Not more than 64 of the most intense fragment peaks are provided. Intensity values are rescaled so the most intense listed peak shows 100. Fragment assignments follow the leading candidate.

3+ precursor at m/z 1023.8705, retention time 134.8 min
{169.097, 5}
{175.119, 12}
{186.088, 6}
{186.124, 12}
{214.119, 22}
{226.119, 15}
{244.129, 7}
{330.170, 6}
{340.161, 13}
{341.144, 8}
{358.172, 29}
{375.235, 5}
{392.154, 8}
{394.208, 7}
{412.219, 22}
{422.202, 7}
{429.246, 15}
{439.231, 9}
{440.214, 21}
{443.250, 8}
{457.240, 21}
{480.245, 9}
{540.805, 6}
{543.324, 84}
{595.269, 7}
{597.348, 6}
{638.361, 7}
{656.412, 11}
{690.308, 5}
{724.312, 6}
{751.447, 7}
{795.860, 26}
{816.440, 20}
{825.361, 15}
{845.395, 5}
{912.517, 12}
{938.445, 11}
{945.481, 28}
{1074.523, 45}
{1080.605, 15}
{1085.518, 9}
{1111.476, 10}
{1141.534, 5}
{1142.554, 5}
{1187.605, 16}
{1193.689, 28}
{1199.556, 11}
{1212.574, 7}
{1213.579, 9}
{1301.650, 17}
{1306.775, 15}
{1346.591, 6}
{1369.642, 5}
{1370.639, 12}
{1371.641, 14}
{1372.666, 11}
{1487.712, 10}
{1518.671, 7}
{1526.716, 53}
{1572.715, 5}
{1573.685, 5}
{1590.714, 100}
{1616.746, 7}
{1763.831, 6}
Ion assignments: 543.324 [y_5] | 1074.523 [y_9] | 945.481 [y_8] | 1193.689 [b_12] | 816.440 [y_7] | 1301.650 [y_11] | 1187.605 [y_10] | 1306.775 [b_13] | 429.246 [y_4-NH3] | 1080.605 [b_11] | 912.517 [b_9] | 175.119 [y_1] | 656.412 [y_6] | 1487.712 [y_13] | 443.250 [b_4] | 1616.746 [y_14] | 1763.831 [y_15] | 597.348 [b_12 2+] | 540.805 [b_11 2+] | 375.235 [y_3]
Suggested sequence: LSLELGGKNPAIIFEDANLEEC(cam)IPATVR (firm)
Mods: carbamidomethylation on C22; Formula: C135H221N35O44S; Mass error: +1.4 ppm; Intensity explained: 38%; Backbone bonds with an ion: 16 of 27; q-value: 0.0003; Order taken from the database: L1-E4, L5-N9, P10-A11, D16-A17, P24-A25, T26-V27

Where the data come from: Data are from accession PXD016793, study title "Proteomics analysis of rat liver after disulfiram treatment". The sample was taken from Rattus norvegicus. Experimental condition: strain: Sprague-Dawley; material: liver; treatment: disulfiram; dose: 100 mg/kg body weight; medium: standard diet; time: 12 weeks. The proteins were cleaved with trypsin. Spectra from Q Exactive, fragmentation method HCD.